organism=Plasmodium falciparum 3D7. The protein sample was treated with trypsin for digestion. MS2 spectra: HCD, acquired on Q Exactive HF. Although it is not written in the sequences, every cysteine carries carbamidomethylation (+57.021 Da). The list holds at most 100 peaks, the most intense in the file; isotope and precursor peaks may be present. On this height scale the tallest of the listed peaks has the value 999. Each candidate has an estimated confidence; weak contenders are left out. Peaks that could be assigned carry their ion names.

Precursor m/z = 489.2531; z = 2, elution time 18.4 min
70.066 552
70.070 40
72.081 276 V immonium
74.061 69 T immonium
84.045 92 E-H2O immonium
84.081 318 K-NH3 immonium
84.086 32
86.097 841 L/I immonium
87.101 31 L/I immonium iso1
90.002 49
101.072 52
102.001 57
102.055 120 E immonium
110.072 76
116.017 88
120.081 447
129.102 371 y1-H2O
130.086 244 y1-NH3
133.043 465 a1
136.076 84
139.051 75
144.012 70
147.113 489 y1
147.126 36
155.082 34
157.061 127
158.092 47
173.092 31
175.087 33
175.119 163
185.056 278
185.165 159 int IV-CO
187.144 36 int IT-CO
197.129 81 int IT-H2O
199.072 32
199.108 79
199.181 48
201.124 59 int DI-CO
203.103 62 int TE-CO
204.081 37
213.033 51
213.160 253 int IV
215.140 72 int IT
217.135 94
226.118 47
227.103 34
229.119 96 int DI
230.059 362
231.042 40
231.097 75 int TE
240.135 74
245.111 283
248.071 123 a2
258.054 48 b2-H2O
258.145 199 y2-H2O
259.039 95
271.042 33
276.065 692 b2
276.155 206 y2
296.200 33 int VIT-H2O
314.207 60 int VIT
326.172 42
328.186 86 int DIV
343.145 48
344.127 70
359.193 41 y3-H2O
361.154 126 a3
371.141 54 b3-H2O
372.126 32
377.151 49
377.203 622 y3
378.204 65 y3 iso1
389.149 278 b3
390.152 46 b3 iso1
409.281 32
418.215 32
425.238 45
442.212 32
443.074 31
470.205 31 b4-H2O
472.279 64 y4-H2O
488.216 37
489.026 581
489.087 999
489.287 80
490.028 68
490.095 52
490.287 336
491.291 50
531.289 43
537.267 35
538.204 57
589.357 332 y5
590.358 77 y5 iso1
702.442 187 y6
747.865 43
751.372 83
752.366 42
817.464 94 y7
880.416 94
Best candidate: CDIVITEK - confident, 99%
Mods: only the fixed ones
Molecular formula: C41H72N10O15S
Calculated mass: 976.4899 Da
Error: +1.8 ppm
Bond coverage: 6 of 7
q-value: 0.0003
Protein's organism: Plasmodium falciparum
Order not fixed by the main ion series: V4-I5